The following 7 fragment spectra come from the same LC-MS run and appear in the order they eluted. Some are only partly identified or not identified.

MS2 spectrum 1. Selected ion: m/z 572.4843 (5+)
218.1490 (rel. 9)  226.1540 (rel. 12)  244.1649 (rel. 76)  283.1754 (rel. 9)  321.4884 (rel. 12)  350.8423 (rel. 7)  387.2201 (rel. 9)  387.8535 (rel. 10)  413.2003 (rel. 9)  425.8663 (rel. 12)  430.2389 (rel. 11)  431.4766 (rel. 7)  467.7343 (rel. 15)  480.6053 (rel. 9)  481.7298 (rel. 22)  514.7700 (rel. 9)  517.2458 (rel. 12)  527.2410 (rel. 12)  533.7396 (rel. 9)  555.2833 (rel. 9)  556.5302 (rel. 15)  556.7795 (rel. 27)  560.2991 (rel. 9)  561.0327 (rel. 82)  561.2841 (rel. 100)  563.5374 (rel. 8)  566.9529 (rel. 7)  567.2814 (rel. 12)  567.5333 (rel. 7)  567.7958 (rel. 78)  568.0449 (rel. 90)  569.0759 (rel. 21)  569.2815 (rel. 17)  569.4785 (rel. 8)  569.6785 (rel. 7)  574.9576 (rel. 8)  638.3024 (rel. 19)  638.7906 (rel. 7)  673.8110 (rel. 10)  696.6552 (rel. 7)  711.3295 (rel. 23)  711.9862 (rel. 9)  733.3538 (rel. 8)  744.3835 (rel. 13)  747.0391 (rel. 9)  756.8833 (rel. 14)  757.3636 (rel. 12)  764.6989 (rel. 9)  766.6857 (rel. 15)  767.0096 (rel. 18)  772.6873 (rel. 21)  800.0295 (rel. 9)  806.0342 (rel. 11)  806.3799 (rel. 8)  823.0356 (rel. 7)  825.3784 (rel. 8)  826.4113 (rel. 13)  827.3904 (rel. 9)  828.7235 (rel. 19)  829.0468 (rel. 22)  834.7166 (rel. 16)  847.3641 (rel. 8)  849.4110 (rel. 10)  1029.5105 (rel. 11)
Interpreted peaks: y2-H2O at 226.1540, y2 at 244.1649, b9^3 at 321.4884, internal SVSI at 387.2201, b11^3 at 387.8535, b8^2 at 413.2003, b12^3 at 425.8663, b4 at 430.2389, b9^2 at 481.7298, b10^2 at 517.2458, precursor-NH3^5 at 569.0759, precursor-NH3^5 M+1 at 569.2815, precursor-NH3^5 M+2 at 569.4785, precursor-NH3^5 M+3 at 569.6785, b12^2 at 638.3024, b13^2 at 673.8110, b19^3 at 711.3295, y13^2 at 756.8833, y21^3 at 764.6989, b21^3 at 772.6873, b23^3 at 834.7166
First choice: RSVSHGSNHAQNAEEQRNEPSVSIPK [90%]
Precursor mass error: +1.2 ppm
Taxon: Mus musculus
Measured neutral mass: 2857.385 Da

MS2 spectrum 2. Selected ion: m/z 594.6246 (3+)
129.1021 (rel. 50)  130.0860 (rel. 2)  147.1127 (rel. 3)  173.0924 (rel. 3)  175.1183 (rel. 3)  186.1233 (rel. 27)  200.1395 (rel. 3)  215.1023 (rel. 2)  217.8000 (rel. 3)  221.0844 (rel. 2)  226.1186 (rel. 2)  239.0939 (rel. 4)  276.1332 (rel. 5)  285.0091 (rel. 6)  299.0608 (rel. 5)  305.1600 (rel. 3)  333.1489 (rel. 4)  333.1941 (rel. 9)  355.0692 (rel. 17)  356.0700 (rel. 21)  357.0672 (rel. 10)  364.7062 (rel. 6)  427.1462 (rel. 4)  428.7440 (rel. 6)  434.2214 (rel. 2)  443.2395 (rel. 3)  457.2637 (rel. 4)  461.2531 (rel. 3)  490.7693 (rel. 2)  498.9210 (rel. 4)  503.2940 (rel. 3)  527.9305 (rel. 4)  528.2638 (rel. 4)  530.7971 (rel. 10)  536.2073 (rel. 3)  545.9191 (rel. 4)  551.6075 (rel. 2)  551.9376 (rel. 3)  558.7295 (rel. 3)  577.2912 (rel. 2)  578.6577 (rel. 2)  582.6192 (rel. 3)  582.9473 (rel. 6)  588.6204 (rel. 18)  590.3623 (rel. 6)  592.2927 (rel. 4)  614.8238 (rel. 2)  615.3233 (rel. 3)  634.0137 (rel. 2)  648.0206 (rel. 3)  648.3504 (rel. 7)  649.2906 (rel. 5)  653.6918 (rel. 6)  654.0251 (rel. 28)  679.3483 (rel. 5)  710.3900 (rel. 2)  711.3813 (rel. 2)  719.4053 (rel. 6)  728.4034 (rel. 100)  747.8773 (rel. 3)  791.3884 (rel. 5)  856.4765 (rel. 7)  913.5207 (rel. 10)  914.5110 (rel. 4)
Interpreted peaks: y1-H2O at 129.1021, y1-NH3 at 130.0860, y1 at 147.1127, a2 at 173.0924, y12^3 at 498.9210, y13^3 at 527.9305, y13^3 M+1 at 528.2638, b5-H2O at 536.2073, y14^3 at 551.6075, y14^3 M+1 at 551.9376, precursor-H2O^3 at 588.6204, y5 at 590.3623, y10^2 at 614.8238, y10^2 M+1 at 615.3233, b6-H2O at 649.2906, y11^2 at 679.3483, y6 at 719.4053, y12^2 at 747.8773, y13^2 at 791.3884
First choice: EASHELMQHELRSSK [90%]
Precursor mass error: -0.4 ppm
Taxon: Mus musculus
Measured neutral mass: 1780.852 Da
Probable second peptide in the scan: GAFGKPQGTVAR (2+, m/z 594.83): y1 at 175.1183, b3 at 276.1332, b5 at 461.2531, y5 at 503.2940, y7 at 728.4034, y9 at 913.5207

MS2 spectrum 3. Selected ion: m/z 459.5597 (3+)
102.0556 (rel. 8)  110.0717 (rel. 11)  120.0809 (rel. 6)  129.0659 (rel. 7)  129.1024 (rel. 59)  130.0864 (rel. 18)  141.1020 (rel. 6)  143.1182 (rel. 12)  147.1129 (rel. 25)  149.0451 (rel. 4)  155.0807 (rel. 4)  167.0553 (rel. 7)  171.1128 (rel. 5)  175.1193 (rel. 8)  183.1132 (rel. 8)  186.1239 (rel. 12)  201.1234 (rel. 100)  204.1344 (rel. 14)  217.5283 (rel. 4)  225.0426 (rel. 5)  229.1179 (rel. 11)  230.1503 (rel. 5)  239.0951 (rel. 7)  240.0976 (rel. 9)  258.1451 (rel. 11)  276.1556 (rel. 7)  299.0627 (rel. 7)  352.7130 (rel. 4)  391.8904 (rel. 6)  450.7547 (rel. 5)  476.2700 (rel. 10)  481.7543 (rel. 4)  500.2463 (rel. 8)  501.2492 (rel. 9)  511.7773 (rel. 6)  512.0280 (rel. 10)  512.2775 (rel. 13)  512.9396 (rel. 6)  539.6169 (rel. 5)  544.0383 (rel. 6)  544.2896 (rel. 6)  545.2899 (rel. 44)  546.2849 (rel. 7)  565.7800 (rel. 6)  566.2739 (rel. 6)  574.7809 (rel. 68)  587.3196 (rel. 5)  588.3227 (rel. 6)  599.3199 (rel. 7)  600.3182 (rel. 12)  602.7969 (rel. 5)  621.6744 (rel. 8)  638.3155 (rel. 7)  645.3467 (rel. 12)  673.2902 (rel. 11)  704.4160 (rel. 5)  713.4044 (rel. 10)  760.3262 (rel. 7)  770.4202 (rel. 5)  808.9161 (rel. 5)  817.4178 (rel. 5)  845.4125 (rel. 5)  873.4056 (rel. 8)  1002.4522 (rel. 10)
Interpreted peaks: Imm-E at 102.0556, y1-H2O at 129.1024, y1-NH3 at 130.0864, y1 at 147.1129, a2 at 201.1234, b2 at 229.1179, a3 at 258.1451, y2 at 276.1556, y4 at 476.2700, y10-H2O^2 at 565.7800, y10^2 at 574.7809
First choice: DLGERQSDSLEK [90%]
Precursor mass error: -0.5 ppm
Taxon: Mus musculus
Measured neutral mass: 1375.657 Da

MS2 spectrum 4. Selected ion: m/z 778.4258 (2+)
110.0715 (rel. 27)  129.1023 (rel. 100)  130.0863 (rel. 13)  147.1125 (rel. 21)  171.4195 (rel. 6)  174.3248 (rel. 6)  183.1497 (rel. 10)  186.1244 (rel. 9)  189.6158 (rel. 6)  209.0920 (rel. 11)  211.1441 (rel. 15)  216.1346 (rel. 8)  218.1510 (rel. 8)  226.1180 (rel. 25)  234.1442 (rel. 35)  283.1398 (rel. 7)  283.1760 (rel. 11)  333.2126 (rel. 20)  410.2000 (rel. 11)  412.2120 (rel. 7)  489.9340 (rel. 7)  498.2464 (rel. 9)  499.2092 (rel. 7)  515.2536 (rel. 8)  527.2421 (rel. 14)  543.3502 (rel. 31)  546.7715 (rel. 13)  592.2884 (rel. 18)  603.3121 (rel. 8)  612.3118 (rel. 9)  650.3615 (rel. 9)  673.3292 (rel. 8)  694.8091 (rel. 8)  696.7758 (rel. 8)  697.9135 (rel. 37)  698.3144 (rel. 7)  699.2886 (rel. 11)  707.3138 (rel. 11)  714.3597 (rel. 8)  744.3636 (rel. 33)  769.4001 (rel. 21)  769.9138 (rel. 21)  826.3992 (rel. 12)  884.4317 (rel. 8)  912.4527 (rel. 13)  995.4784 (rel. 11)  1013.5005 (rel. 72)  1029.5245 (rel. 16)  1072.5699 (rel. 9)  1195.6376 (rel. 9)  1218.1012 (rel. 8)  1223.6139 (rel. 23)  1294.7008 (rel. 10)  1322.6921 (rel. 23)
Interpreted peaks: y1-H2O at 129.1023, y1-NH3 at 130.0863, y1 at 147.1125, internal PL-CO at 183.1497, internal PL at 211.1441, y2-H2O at 216.1346, y2 at 234.1442, y3 at 333.2126, b8-H2O^2 at 412.2120, b10-H2O^2 at 498.2464, b4 at 515.2536, y5 at 543.3502, b11-H2O^2 at 546.7715, b12-H2O^2 at 603.3121, b12^2 at 612.3118, b6 at 673.3292, b7 at 744.3636, precursor-NH3^2 at 769.9138, b9 at 912.4527, b10-H2O at 995.4784, b10 at 1013.5005, a13 at 1294.7008, b13 at 1322.6921
First choice: REQTASAPATPLVSK [99%]
Precursor mass error: +0.3 ppm
Taxon: Mus musculus
Measured neutral mass: 1554.837 Da

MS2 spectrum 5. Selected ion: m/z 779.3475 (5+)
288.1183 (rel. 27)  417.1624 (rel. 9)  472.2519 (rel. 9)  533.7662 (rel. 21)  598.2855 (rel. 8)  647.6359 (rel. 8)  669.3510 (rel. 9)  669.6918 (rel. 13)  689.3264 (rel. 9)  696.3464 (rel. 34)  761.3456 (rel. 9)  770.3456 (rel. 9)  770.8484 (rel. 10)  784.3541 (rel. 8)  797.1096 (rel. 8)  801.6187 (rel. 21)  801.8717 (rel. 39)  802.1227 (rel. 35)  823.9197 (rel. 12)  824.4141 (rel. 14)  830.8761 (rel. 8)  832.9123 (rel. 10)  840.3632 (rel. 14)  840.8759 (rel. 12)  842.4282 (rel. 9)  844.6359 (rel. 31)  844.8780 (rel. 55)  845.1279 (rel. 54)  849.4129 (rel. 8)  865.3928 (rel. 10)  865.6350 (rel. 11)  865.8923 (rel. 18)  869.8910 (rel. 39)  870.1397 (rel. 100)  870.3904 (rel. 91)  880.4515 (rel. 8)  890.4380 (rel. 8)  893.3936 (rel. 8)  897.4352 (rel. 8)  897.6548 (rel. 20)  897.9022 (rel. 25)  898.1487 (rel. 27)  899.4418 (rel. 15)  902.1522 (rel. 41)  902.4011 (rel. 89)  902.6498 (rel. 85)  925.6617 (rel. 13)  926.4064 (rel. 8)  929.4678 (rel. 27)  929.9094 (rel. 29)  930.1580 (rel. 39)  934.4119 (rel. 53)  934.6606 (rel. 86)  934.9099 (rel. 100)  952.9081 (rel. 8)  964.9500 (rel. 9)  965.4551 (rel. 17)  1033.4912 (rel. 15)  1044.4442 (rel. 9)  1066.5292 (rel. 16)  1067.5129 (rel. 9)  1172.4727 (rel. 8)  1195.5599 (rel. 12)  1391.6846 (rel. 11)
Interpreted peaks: b3 at 288.1183, b4 at 417.1624, y4 at 472.2519, y9^2 at 533.7662, y10^2 at 598.2855, y18^3 at 689.3264, y12^2 at 696.3464, y7-H2O at 824.4141, y7 at 842.4282, y16-H2O^2 at 890.4380, y16^2 at 899.4418, y8 at 929.4678, y17^2 at 964.9500, y17^2 M+1 at 965.4551, y18^2 at 1033.4912, y9 at 1066.5292, y10 at 1195.5599, y12 at 1391.6846
First choice: SAEETGDARPETAMDHEHMTAAYPVEHSQLETHSK [90%]
Precursor mass error: -1.4 ppm
Taxon: Mus musculus
Measured neutral mass: 3891.701 Da

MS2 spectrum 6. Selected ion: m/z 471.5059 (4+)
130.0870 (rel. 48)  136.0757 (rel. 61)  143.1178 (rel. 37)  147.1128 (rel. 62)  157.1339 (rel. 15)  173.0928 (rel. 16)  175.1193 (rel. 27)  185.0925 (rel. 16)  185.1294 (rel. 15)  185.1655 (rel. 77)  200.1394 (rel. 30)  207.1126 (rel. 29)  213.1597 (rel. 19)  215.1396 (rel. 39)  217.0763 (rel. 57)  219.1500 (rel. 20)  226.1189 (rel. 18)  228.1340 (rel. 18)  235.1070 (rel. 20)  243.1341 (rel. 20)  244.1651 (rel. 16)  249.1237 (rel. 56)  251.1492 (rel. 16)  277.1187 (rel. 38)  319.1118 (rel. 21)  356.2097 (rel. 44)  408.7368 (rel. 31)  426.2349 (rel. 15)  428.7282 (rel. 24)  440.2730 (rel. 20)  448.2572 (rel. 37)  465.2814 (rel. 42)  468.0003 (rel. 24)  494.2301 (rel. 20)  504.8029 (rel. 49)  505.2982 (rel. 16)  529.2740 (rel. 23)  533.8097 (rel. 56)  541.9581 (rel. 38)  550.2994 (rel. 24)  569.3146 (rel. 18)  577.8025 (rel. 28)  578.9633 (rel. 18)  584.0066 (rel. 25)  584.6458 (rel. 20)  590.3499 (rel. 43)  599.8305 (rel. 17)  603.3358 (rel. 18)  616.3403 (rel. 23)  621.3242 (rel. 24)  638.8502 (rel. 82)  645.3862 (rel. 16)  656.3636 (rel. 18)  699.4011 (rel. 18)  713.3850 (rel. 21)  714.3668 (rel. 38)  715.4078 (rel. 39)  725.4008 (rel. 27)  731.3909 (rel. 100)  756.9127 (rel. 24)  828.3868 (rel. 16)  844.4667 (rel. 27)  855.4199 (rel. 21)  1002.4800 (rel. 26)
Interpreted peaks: y1-NH3 at 130.0870, Imm-Y at 136.0757, y1 at 147.1128, a2 at 215.1396, b2 at 243.1341, y9^2 at 550.2994, y10^2 at 599.8305, y13^2 at 756.9127
First choice: LEQSNIVKERGTAYFK [90%]
Precursor mass error: -0.2 ppm
Taxon: Mus musculus
Measured neutral mass: 1881.994 Da

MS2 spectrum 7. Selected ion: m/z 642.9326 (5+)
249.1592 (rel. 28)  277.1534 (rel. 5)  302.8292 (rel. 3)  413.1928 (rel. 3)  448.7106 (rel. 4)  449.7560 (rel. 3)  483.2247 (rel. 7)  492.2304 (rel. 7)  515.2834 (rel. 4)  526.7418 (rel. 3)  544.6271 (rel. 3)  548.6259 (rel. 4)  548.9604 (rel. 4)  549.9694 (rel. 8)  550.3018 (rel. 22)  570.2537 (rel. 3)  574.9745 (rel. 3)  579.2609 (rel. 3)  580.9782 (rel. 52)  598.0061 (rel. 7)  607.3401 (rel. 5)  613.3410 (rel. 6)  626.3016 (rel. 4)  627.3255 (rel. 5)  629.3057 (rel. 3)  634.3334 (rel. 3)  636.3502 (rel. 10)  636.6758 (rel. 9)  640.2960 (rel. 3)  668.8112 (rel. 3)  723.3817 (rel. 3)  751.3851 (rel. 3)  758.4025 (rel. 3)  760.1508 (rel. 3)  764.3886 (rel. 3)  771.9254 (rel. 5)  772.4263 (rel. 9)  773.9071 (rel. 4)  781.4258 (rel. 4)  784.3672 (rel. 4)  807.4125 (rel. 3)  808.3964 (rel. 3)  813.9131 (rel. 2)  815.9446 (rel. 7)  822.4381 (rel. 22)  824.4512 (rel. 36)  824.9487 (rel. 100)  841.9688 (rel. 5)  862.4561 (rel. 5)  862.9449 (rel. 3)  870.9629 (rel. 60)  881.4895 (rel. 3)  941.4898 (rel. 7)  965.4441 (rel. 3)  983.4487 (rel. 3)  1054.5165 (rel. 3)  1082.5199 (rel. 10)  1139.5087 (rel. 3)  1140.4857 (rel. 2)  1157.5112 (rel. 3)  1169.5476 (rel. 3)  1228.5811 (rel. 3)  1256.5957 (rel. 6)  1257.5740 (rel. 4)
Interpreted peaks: y15^3 at 548.6259, y15^3 M+1 at 548.9604, y16^3 at 580.9782, y13^2 at 723.3817, y14^2 at 773.9071, y15-NH3^2 at 813.9131, y15^2 at 822.4381, y16-NH3^2 at 862.4561, y16^2 at 870.9629, y27^3 at 941.4898
First choice: TLSSPSNRPSGEASVPPTSAVGRMYPPRSPK [60%]
Measured neutral mass: 3209.627 Da

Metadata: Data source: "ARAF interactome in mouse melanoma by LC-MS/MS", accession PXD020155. The sample originates from Mus musculus. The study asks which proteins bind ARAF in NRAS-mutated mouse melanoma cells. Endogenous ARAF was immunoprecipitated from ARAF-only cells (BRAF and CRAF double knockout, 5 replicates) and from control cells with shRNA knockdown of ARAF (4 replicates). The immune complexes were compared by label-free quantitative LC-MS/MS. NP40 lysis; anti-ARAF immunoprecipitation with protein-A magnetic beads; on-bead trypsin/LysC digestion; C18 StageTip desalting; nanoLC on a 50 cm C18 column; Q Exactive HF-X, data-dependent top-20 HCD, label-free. Sample details: strain: NRAS-mutated mouse melanoma cells; material: cultured melanoma cells; medium: HAM F-12 with 10% fetal bovine serum; extract: anti-ARAF immunoprecipitation, on-bead tryptic digest. Protease used: trypsin. Acquisition: HCD on Q Exactive HF-X.